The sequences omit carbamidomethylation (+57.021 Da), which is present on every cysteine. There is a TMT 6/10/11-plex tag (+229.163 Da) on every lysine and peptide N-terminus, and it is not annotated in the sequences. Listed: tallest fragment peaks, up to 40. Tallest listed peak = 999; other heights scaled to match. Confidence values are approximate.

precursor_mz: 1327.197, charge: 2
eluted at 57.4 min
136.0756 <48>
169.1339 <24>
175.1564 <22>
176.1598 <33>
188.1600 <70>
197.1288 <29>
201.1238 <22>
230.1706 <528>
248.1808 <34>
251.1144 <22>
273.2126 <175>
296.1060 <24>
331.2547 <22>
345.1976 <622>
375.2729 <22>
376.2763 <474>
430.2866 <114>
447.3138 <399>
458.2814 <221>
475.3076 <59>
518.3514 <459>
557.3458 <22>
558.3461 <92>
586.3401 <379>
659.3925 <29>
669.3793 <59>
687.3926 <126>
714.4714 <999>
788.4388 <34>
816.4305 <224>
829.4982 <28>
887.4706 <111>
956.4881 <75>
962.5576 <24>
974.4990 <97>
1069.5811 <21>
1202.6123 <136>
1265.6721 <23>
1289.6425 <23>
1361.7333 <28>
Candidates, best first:
1. DLQTEASLDSVLCYDPVAAK (prob. 0.99)
PTMs: only the fixed ones | Chemical formula: C110[13C]8H191N25[15N]2O39S | Calculated mass: 2652.3722 Da | Explained intensity: 91% | Bond coverage: 15 of 19 | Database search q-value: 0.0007 | Organism: Mus musculus | Precursor neutral mass: 2652.379 Da | Order not fixed by the main ion series: L8-D9, L12-Y14, P16-V17
Assignments: 376.2763 y1+ | 447.3138 y2+ | 518.3514 y3+ | 714.4714 y5+ | 829.4982 y6+ | 1265.6721 y9+ | 345.1976 b1+ | 458.2814 b2+ | 586.3401 b3+ | 687.3926 b4+ | 816.4305 b5+ | 887.4706 b6+ | 974.4990 b7+ | 1202.6123 b9+ | 1289.6425 b10+ | 669.3793 b4-H2O+ | 956.4881 b7-H2O+ | 1069.5811 b8-H2O+ | 430.2866 a2+ | 558.3461 a3+ | 659.3925 a4+ | 788.4388 a5+ | 169.1339 int(PV-CO) | 197.1288 int(PV) | 201.1238 int(SL) | 136.0756 imm Y | 230.1706 tag ion

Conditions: Sample organism: Mus musculus. Experimental condition: strain: C57BL/6 background; material: tibialis anterior muscle; health: mixed: healthy and Duchenne muscular dystrophy models; time: 80 weeks of age; multiplexed genotypes: wild type, mdx, mdx52 (3 mice each); fraction: IEF fraction 01. Cleavage enzyme: trypsin. Run on Q Exactive, fragmented with HCD.